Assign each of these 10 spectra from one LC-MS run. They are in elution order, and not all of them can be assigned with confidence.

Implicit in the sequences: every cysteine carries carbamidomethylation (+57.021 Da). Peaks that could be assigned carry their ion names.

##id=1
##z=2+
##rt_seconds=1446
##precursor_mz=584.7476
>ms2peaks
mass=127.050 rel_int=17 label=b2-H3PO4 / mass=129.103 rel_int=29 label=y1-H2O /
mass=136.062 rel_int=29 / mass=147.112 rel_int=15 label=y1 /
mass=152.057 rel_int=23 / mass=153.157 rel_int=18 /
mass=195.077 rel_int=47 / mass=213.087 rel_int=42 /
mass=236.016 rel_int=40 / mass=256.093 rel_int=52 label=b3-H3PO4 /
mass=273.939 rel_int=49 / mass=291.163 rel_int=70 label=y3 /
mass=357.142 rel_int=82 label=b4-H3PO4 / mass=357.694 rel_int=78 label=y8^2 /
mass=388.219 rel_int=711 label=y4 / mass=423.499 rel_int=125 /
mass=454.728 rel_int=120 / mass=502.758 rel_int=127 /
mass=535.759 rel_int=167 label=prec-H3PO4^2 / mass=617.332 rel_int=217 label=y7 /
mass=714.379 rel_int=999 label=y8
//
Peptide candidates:
  GS(ph)ETPGATPGSK, probability 85%
  GSET(ph)PGATPGSK, probability 15%
The fragments leave the site open.
Modified residues: phosphorylation on S2
Explained intensity: 80%

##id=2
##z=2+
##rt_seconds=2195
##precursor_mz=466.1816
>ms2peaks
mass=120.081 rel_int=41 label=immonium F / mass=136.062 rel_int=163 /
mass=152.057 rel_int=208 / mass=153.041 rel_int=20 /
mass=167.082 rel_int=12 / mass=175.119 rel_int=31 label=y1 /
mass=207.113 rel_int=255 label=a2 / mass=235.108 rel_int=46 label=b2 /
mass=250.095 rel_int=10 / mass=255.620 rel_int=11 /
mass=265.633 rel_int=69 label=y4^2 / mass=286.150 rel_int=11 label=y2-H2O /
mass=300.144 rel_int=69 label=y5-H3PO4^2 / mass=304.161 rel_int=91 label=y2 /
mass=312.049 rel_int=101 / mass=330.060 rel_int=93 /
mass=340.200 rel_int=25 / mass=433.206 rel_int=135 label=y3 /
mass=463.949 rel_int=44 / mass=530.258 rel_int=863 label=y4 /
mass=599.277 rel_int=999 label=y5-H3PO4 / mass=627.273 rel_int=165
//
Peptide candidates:
  SFS(ph)PEER, probability 99%
Modified residues: phosphorylation on S3
Explained intensity: 75%

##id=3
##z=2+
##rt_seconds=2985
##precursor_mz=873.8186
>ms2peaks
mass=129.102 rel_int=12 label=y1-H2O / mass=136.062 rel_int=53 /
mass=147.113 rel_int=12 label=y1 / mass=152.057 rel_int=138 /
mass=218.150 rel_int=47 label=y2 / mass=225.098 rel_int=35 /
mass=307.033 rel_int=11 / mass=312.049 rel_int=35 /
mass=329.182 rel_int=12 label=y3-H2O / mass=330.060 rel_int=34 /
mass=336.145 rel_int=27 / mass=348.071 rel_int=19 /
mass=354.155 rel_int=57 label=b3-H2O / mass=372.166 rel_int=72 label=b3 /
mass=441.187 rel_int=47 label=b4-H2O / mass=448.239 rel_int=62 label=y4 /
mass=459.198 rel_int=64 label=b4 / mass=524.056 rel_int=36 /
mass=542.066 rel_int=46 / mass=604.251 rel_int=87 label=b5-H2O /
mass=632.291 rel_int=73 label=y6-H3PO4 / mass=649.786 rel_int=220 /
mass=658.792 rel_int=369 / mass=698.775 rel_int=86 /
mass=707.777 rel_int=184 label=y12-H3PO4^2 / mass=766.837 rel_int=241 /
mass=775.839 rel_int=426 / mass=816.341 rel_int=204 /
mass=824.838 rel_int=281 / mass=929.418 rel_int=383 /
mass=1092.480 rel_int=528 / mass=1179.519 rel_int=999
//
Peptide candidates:
  FSHSYLS(ph)DS(ph)DTEAK, probability 65%
  FSHS(ph)YLSDS(ph)DTEAK, probability 15%
  FSHS(ph)YLS(ph)DSDTEAK, probability 5%
  FSHSY(ph)LSDS(ph)DTEAK, probability 5%
The fragments leave the site open.

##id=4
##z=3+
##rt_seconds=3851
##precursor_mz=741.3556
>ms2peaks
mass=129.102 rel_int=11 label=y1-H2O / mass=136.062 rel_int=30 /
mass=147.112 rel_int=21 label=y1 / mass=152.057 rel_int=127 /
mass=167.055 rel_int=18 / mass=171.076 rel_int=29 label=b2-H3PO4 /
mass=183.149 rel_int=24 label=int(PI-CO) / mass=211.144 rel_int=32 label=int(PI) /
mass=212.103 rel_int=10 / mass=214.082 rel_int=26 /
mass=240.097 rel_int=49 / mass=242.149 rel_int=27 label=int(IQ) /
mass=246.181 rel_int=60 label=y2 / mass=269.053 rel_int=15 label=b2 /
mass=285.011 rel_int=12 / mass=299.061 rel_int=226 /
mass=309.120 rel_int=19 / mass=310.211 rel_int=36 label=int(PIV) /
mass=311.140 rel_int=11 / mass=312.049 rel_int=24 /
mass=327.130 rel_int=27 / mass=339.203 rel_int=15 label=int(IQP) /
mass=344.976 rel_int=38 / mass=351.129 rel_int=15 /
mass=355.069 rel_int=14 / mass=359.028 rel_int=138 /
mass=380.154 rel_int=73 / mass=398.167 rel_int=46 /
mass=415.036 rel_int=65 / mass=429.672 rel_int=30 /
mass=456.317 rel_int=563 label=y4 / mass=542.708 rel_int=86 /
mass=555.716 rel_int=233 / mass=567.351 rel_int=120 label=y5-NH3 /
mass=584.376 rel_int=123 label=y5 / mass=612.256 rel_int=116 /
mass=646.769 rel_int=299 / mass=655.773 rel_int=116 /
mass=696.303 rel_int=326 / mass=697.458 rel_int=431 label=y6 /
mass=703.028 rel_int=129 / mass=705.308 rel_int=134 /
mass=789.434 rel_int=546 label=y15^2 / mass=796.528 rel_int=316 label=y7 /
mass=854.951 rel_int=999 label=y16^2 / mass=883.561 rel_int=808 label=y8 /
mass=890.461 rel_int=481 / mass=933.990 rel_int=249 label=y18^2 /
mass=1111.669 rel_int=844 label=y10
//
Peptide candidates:
  S(ph)TSSAMGGSHQDLSVIQPIVK, probability 60%
  ST(ph)SSAMGGSHQDLSVIQPIVK, probability 35%
The fragments leave the site open.

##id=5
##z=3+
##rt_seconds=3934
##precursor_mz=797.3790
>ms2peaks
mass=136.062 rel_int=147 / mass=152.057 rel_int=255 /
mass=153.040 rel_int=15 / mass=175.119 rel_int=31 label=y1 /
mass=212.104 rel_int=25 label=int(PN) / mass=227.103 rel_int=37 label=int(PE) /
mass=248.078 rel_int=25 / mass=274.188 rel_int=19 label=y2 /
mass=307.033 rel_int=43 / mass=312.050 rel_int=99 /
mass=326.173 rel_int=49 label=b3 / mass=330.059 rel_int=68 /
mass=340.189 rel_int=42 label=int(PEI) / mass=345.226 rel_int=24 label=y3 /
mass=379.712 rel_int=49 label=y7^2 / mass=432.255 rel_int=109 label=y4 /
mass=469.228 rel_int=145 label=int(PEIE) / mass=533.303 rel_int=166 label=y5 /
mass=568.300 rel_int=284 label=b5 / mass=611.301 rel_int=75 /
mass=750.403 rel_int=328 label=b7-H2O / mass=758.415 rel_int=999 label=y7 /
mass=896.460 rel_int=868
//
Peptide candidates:
  VPEIEVTVEGPNNSS(ph)PQTSAVR, probability 70%
  VPEIEVTVEGPNNS(ph)SPQTSAVR, probability 10%
  VPEIEVT(ph)VEGPNNSSPQTSAVR, probability 5%
The fragments leave the site open.

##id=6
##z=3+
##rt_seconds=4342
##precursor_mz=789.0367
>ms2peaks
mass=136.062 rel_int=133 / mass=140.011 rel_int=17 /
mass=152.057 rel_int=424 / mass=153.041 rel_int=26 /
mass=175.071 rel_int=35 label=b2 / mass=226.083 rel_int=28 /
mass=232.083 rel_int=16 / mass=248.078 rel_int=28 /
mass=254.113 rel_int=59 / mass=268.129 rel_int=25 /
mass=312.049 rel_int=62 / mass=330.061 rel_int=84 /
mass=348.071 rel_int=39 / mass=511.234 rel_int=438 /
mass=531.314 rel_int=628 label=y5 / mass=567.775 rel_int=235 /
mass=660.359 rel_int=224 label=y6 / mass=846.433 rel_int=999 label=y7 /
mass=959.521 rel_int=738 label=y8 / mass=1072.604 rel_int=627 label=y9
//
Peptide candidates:
  SSS(ph)PSASLTEHELLWEPTSVK, probability 50%
  SSSPS(ph)ASLTEHELLWEPTSVK, probability 15%
  SSSPSAS(ph)LTEHELLWEPTSVK, probability 15%
  SSSPSASLT(ph)EHELLWEPTSVK, probability 5%
The fragments leave the site open.

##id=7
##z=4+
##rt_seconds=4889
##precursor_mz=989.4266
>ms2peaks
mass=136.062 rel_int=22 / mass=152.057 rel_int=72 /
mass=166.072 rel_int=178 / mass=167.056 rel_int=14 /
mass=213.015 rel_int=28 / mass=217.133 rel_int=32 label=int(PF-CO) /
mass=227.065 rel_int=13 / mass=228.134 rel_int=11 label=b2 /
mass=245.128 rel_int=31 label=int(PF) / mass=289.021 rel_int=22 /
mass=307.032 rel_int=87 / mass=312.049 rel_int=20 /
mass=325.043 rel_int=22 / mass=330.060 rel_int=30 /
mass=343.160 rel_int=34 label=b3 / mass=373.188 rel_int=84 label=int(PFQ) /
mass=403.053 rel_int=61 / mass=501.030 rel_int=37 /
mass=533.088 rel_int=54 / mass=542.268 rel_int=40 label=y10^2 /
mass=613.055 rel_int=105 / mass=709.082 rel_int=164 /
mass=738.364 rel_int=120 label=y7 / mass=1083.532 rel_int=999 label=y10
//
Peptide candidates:
  LNDPFQPFPGNDS(ph)PKEKDPDMFCDPFTSSTTTNK, probability 60%

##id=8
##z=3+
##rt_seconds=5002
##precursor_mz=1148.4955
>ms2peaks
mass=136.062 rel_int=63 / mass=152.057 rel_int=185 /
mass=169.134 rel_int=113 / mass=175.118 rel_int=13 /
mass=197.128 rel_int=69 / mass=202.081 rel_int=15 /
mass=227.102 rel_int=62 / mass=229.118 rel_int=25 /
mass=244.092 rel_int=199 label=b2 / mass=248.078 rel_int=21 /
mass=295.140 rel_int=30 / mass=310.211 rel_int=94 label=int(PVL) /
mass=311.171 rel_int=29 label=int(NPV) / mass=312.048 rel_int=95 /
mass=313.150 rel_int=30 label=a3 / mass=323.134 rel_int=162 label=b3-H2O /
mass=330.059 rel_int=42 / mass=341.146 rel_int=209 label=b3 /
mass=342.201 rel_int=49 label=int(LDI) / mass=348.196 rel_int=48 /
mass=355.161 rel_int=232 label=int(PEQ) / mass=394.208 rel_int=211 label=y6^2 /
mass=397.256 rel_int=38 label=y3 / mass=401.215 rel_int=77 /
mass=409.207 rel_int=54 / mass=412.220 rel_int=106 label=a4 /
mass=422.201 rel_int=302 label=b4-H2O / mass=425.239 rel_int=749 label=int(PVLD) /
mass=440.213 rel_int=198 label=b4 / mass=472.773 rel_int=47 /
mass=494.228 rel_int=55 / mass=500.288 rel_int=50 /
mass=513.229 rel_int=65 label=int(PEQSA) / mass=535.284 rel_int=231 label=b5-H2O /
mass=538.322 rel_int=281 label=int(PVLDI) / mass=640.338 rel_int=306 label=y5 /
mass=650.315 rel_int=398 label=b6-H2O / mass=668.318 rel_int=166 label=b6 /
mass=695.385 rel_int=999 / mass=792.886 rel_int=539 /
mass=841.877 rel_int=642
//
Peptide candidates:
  ENPVLDIVS(ph)NPEQSAVEQGDSNS(ph)SFNEHLK, probability 10%
  ENPVLDIVS(ph)NPEQSAVEQGDS(ph)NSSFNEHLK, probability 10%
  ENPVLDIVS(ph)NPEQSAVEQGDSNSS(ph)FNEHLK, probability 10%
  ENPVLDIVSNPEQS(ph)AVEQGDSNS(ph)SFNEHLK, probability 5%
The fragments leave the site open.

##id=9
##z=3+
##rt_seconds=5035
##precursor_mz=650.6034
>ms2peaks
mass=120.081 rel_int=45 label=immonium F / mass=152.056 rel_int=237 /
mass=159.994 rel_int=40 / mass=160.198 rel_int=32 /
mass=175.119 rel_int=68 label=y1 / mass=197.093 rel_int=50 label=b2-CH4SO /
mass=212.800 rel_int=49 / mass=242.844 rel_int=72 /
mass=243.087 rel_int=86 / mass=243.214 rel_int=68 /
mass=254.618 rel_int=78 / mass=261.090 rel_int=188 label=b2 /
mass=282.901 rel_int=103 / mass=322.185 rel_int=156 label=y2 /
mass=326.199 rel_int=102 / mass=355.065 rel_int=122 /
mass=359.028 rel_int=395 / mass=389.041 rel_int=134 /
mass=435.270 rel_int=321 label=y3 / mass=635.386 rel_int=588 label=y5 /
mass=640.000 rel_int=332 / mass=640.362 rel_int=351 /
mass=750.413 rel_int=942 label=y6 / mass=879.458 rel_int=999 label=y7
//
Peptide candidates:
  (ac)-AM(ox)GSGGAGS(ph)EQEDTVLFR, probability 55%
  (ac)-AM(ox)GS(ph)GGAGSEQEDTVLFR, probability 35%
The fragments leave the site open.

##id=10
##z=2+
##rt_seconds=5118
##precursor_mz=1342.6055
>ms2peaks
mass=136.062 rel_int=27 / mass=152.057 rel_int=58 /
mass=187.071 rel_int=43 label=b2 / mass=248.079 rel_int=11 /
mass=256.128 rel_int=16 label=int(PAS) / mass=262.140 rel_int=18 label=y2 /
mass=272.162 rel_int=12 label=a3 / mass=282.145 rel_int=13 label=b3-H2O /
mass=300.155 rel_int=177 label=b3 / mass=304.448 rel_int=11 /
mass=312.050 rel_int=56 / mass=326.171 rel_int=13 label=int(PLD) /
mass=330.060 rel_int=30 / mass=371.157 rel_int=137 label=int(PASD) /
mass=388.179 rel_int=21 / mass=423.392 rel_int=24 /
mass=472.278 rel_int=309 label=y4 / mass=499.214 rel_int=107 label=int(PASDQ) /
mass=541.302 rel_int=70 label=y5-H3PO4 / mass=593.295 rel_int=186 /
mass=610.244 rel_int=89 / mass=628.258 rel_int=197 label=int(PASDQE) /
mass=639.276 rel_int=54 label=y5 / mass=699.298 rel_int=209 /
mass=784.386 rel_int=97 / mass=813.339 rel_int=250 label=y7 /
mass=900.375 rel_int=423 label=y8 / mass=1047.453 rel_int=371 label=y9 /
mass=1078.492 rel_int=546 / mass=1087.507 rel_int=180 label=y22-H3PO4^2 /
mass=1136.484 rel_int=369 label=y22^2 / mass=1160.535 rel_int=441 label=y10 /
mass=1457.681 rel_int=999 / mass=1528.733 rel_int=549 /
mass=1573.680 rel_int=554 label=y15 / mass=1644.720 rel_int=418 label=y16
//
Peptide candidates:
  EGLLPASDQEAGGPSDIFSSSS(ph)PLDK, probability 90%
Modified residues: phosphorylation on S22
Explained intensity: 59%

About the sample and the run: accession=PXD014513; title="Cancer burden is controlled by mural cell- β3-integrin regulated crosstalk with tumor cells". organism=Mus musculus. Recorded for this sample: extract: TiO2 phosphopeptide enrichment. Digest: trypsin. Data acquired on Q Exactive Plus.